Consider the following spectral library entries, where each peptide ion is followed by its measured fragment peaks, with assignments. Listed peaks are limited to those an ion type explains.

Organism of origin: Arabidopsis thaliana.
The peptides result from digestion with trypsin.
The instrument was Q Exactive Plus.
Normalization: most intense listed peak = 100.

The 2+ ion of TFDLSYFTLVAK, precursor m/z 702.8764
120.080 (30%) [F immonium]
129.102 (11%) [y(1)-H2O+]
130.086 (5%) [y(1)-NH3+]
136.075 (8%) [Y immonium]
147.112 (9%) [y(1)+]
201.122 (8%) [y(2)-NH3+]
215.140 (3%) [internal TL]
218.149 (9%) [y(2)+]
221.129 (100%) [a(2)+]
229.118 (5%) [internal DL]
249.124 (24%) [b(2)+]
263.102 (8%) [internal FD]
317.215 (7%) [y(3)+]
346.139 (3%) [b(3)-H2O+]
364.150 (40%) [b(3)+]
430.301 (5%) [y(4)+]
531.347 (6%) [y(5)+]
678.414 (9%) [y(6)+]
841.472 (9%) [y(7)+]
928.520 (16%) [y(8)+]
1041.605 (6%) [y(9)+]
1156.611 (17%) [y(10)+]
Conf.: high

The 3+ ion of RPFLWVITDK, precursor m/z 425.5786
120.080 (40%) [F immonium]
129.102 (31%) [y(1)-H2O+]
130.086 (23%) [y(1)-NH3+]
147.111 (42%) [y(1)+]
159.091 (100%) [W immonium]
185.164 (17%) [internal VI-CO]
187.143 (11%) [internal IT-CO]
197.126 (4%) [internal IT-H2O]
201.121 (7%) [b(3)++]
213.158 (8%) [internal VI]
215.139 (6%) [internal IT]
217.079 (5%) [internal TD]
233.164 (15%) [internal FL-CO]
237.135 (2%) [b(2)-NH3+]
244.127 (4%) [y(2)-H2O+]
254.159 (13%) [b(2)+]
258.157 (8%) [internal WV-CO]
261.157 (6%) [internal FL]
262.137 (38%) [y(2)+]
286.155 (5%) [internal WV]
345.175 (5%) [y(3)-H2O+]
363.187 (60%) [y(3)+]
373.233 (6%) [a(3)+]
383.216 (7%) [b(3)-H2O+]
401.227 (44%) [b(3)+]
458.251 (8%) [y(4)-H2O+]
476.270 (57%) [y(4)+]
486.315 (36%) [a(4)+]
514.305 (64%) [b(4)+]
575.332 (31%) [y(5)+]
700.385 (40%) [b(5)+]
761.422 (8%) [y(6)+]
771.464 (9%) [a(6)+]
799.462 (7%) [b(6)+]
Conf.: high

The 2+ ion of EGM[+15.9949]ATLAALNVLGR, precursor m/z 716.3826
102.055 (4%) [a(1)+]
175.118 (15%) [y(1)+]
185.127 (5%) [internal LA]
187.069 (5%) [b(2)+]
187.144 (7%) [internal TL-CO]
200.137 (5%) [internal LN-CO]
205.063 (5%) [internal GM[+15.9949]]
215.139 (4%) [internal TL]
219.078 (7%) [internal M[+15.9949]A]
228.133 (5%) [internal LN]
232.137 (23%) [y(2)+]
276.101 (4%) [internal GM[+15.9949]A]
316.091 (63%) [b(3)-H2O+]
334.103 (24%) [b(3)+]
345.223 (18%) [y(3)+]
377.148 (4%) [a(4)+]
387.130 (9%) [b(4)-H2O+]
405.141 (5%) [b(4)+]
444.286 (9%) [y(4)+]
488.182 (19%) [b(5)-H2O+]
506.192 (4%) [b(5)+]
558.333 (27%) [y(5)+]
601.253 (9%) [b(6)-H2O+]
671.409 (30%) [y(6)+]
672.298 (8%) [b(7)-H2O+]
742.451 (62%) [y(7)+]
813.495 (100%) [y(8)+]
926.559 (62%) [y(9)+]
1027.617 (41%) [y(10)+]
1098.659 (25%) [y(11)+]
Conf.: high

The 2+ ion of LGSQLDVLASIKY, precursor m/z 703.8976
101.071 (27%) [Q immonium]
136.075 (53%) [Y immonium]
143.117 (25%) [a(2)+]
171.111 (58%) [b(2)+]
173.129 (11%) [internal SI-CO]
198.085 (14%) [internal SQ-H2O]
201.122 (13%) [internal SI]
216.097 (55%) [internal SQ]
240.131 (12%) [b(3)-H2O+]
242.149 (12%) [internal QL]
242.185 (20%) [internal IK]
255.107 (15%) [internal GSQ-H2O]
258.143 (21%) [b(3)+]
273.118 (21%) [internal GSQ]
293.148 (10%) [y(2)-NH3+]
310.173 (100%) [y(2)+]
368.189 (27%) [b(4)-H2O+]
369.171 (10%) [b(4)-NH3+]
386.201 (30%) [b(4)+]
399.222 (15%) [internal DVLA]
423.257 (17%) [y(3)+]
471.286 (12%) [a(5)+]
499.288 (13%) [b(5)+]
510.290 (51%) [y(4)+]
581.332 (59%) [y(5)+]
614.319 (12%) [b(6)+]
694.408 (48%) [y(6)+]
694.878 (10%) [parent-H2O++]
713.379 (13%) [b(7)+]
793.472 (16%) [y(7)+]
908.499 (60%) [y(8)+]
966.512 (13%) [b(10)-H2O+]
1021.576 (58%) [y(9)+]
1236.696 (11%) [y(11)+]
1293.692 (23%) [y(12)+]
Conf.: high